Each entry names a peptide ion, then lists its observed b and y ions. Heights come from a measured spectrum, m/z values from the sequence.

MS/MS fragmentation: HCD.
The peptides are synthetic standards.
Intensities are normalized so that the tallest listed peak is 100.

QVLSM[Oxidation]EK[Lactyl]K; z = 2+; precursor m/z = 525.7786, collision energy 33
147.113 41 y(1)
228.134 100 b(2)
341.218 39 b(3)
347.229 7 y(2)
428.250 11 b(4)

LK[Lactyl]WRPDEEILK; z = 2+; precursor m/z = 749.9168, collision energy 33
147.113 42 y(1)
260.197 36 y(2)
314.207 20 b(2)
373.281 6 y(3)
499.259 4 b(7)++
563.780 31 b(8)++
620.322 4 b(9)++
631.366 6 y(5)
656.388 5 b(4)
693.375 3 y(10)++
843.446 6 y(7)
868.468 20 b(6)
997.510 13 b(7)
1126.553 100 b(8)
1185.626 9 y(9)
1239.637 57 b(9)
1352.721 23 b(10)

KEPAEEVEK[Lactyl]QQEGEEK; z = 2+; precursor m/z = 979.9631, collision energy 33
147.113 15 y(1)
258.145 4 b(2)
355.198 100 b(3)
426.235 31 b(4)
555.277 6 b(5)
783.388 7 b(7)
1497.707 10 b(12)

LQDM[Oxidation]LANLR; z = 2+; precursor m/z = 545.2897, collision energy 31
175.119 100 y(1)
242.150 56 b(2)
288.203 22 y(2)
293.687 1 y(5)++
357.177 20 b(3)
367.205 1 y(6)++
402.246 41 y(3)
424.718 1 y(7)++
473.283 57 y(4)
488.748 22 y(8)++
504.212 12 b(4)
586.367 42 y(5)
688.333 2 b(6)
733.403 23 y(6)
848.429 97 y(7)
915.460 1 b(8)
976.488 6 y(8)

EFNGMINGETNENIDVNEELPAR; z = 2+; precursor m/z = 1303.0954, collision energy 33
175.119 45 y(1)
343.209 100 y(3)
456.293 64 y(4)
714.378 19 y(6)
828.421 56 y(7)
927.489 68 y(8)
1042.516 83 y(9)
1269.643 33 y(11)
1398.686 19 y(12)
1512.729 25 y(13)
1613.777 41 y(14)
1799.841 22 y(16)
1913.884 29 y(17)

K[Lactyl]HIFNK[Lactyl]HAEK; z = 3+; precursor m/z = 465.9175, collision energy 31
147.113 100 y(1)
242.629 9 y(4)++
276.155 20 y(2)
338.182 71 b(2)
342.687 10 y(5)++
347.193 25 y(3)
356.692 2 b(5)++
399.709 17 y(6)++
451.266 30 b(3)
456.751 87 b(6)++
473.243 19 y(7)++
484.251 18 y(4)
525.280 28 b(7)++
529.785 19 y(8)++
560.799 14 b(8)++
598.315 27 y(9)++
684.367 9 y(5)
712.378 8 b(5)
798.410 9 y(6)
912.494 16 b(6)
945.479 10 y(7)
1058.563 1 y(8)

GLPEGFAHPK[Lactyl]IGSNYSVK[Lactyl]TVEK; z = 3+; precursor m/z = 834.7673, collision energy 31
147.113 47 y(1)
171.113 39 b(2)
276.155 28 y(2)
375.224 24 y(3)
397.208 3 b(4)
405.201 8 b(8)++
476.271 71 y(4)
513.279 21 y(8)++
553.785 9 b(10)++
613.817 8 y(10)++
676.388 83 y(5)
682.354 7 b(13)++
775.456 31 y(6)
809.394 2 b(8)
820.907 5 b(15)++
847.454 69 y(14)++
862.488 85 y(7)
913.957 11 b(17)++
915.983 19 y(15)++
1025.036 6 y(17)++
1025.551 56 y(8)
1053.547 100 y(18)++
1064.539 4 b(19)++
1106.563 9 b(10)
1118.068 24 y(19)++
1139.594 15 y(9)
1166.595 84 y(20)++
1219.647 4 b(11)
1226.626 19 y(10)
1276.668 9 b(12)
1283.648 24 y(11)
1396.732 19 y(12)
1640.807 2 b(15)
1693.901 20 y(14)

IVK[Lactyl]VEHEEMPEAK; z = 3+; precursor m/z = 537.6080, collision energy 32
147.113 68 y(1)
213.160 25 b(2)
218.150 63 y(2)
347.193 6 y(3)
389.727 2 b(6)++
413.276 5 b(3)
444.245 28 y(4)
485.719 11 y(8)++
518.769 2 b(8)++
550.240 10 y(9)++
575.286 11 y(5)
584.289 2 b(9)++
599.774 12 y(10)++
641.387 1 b(5)
699.832 100 y(11)++
704.328 11 y(6)
749.366 53 y(12)++
833.371 15 y(7)
970.430 15 y(8)
1036.531 5 b(8)
1099.472 12 y(9)
1167.571 4 b(9)
1198.541 6 y(10)
1393.667 1 b(11)

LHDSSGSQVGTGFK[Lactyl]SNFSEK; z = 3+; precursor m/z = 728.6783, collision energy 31
147.113 20 y(1)
251.150 3 b(2)
270.624 1 b(5)++
276.155 1 y(2)
356.169 1 y(6)++
363.187 2 y(3)
366.177 1 b(3)
406.680 1 b(8)++
453.209 1 b(4)
456.227 2 y(7)++
484.725 1 b(10)++
510.256 1 y(4)
529.761 1 y(8)++
535.249 1 b(11)++
540.241 1 b(5)
558.272 1 y(9)++
597.263 1 b(6)
608.796 1 y(10)++
624.299 1 y(5)
637.294 100 b(13)++
637.307 100 y(11)++
684.295 1 b(7)
686.841 1 y(12)++
711.331 6 y(6)
812.353 6 b(8)
911.424 4 b(9)
911.447 4 y(7)
968.443 1 b(10)
1058.515 1 y(8)
1069.491 1 b(11)
1115.537 2 y(9)
1216.584 1 y(10)
1273.581 15 b(13)
1273.606 15 y(11)